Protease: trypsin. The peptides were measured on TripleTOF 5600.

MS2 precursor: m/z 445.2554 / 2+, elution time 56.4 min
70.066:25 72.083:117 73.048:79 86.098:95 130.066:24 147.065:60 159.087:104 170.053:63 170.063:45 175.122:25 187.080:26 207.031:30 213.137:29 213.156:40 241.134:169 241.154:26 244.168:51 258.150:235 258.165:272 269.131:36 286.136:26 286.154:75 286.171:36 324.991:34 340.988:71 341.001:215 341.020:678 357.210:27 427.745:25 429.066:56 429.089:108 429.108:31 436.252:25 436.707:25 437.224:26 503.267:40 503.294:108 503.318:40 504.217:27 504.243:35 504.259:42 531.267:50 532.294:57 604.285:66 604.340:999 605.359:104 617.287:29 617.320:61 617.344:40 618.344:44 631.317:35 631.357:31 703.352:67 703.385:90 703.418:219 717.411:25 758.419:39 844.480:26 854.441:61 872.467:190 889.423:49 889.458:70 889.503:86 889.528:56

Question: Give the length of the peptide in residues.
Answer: 7 residues.

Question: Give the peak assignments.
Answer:
y1	175.122
y4	503.294
y5	604.340
y6	703.418
b2	286.154
a2	258.165
precursor-18^2	436.252
imm(V)	72.083
imm(L/I)	86.098

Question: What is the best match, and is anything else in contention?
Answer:
1) WVTTNLR - 0.99

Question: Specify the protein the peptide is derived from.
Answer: Adenine-specific DNA methylase-like protein (Lreu_0559, A5VJ03, Limosilactobacillus reuteri), residues 271 to 277.